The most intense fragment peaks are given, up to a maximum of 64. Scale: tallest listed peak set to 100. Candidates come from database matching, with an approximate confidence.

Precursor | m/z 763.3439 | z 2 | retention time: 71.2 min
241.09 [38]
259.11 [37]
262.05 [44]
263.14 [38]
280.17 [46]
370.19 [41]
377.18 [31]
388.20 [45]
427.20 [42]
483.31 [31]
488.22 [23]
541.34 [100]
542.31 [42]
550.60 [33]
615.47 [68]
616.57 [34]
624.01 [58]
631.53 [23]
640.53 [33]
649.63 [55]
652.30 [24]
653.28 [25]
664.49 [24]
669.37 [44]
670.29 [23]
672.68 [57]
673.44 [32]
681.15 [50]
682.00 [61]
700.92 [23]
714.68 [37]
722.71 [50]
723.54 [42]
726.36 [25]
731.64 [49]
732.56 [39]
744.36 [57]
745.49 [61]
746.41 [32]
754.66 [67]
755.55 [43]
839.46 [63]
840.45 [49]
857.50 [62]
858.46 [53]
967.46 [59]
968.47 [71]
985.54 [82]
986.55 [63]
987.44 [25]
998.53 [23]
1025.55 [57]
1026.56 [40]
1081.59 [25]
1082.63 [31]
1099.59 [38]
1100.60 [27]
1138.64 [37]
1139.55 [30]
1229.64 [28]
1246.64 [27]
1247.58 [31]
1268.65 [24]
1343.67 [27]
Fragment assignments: y2 = 280.17; y3 = 427.20; y4 = 541.34; y5 = 669.37; y8 = 1025.55; y9 = 1138.64; b2 = 259.11; b3 = 388.20; b6 = 744.36; b7 = 857.50; b8 = 985.54; b9 = 1099.59; b10 = 1246.64; y5-NH3 = 652.30; b2-H2O = 241.09; b3-H2O = 370.19; b4-H2O = 483.31; b6-H2O = 726.36; b7-H2O = 839.46; b9-H2O = 1081.59; b10-NH3 = 1229.64; b11-NH3 = 1343.67; prec-H2O 2+ = 754.66; y4 13C = 542.31; y5 13C = 670.29; b8 13C = 986.55; y8 13C = 1026.56; b9 13C = 1100.60; y9 13C = 1139.55
Call: EEELKDIQNM[+15.9949]NF (99%)
PTMs: oxidation on M10
Formula: C64H100N16O25S
Share of listed intensity explained: 47%
Bond coverage: 8 of 11
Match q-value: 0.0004
Protein: Kinectin (KTN1, Q86UP2)
Location: 634-645
Protein's organism: Homo sapiens
Cleavage: one end was not made by the enzyme

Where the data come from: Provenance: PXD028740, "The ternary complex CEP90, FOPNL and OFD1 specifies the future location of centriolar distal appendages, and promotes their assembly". This one is from Homo sapiens. Conditions of this sample: strain: HEK293 Flp-In T-REx; material: centrosome-nucleus complexes; extract: streptavidin pull-down (BioID). The enzyme used for digestion was trypsin. Note that the data were acquired on Orbitrap Fusion with CID fragmentation. The fragment scans are low resolution (about ±0.5 m/z).